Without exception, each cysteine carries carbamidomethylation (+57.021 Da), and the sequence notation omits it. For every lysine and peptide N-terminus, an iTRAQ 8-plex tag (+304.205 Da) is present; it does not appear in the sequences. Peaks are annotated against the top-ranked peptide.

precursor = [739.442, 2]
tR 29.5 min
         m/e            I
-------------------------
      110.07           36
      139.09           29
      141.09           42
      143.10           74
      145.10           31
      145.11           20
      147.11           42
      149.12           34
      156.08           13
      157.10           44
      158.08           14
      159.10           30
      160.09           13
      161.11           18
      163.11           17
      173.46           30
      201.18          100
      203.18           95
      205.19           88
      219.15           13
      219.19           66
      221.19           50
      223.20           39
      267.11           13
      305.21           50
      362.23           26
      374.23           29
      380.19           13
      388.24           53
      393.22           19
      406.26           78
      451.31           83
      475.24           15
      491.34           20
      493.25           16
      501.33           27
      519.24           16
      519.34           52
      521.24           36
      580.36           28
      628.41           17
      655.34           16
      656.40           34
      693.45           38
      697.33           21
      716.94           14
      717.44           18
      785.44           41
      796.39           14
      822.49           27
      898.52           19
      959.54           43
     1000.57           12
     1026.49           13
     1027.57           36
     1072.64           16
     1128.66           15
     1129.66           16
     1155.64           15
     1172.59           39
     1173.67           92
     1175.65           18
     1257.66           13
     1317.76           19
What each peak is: 451.31 y1 +K; 580.36 y2 +E; 693.45 y3 +L; 822.49 y4 +E; 959.54 y5 +H; 1072.64 y6 +I; 406.26 b1 +T; 519.34 b2 +I; 656.40 b3 +H; 785.44 b4 +E; 393.22 b4++; 898.52 b5 +L; 1027.57 b6 +E; 501.33 b2-H2O; 491.34 a2; 628.41 a3; 380.19 internal-IHE; 110.07 immonium H
Proposed sequence: TIHELEK - almost certain
Mods: only the fixed ones; Calculated monoisotopic mass: 1476.8762 Da; Backbone bonds with an ion: 6 of 6; Measured neutral mass: 1476.869 Da; Order not shown by the fragments: none

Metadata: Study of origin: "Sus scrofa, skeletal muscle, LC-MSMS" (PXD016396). The biological material was derived from Sus scrofa domesticus. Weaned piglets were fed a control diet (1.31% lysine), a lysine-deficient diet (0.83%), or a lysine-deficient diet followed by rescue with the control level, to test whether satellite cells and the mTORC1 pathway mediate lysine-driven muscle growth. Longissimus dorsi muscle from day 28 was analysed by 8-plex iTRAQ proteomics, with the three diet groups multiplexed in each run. The sample: run type: fraction series; strain: Duroc x Landrace x Large White crossbred; material: longissimus dorsi skeletal muscle; multiplexed diets: control (1.31% lysine), lysine deficiency (0.83% lysine), lysine rescue, pooled reference; fraction: 8. Proteolysis was carried out with trypsin. Instrument: Orbitrap Fusion (fragmentation by HCD).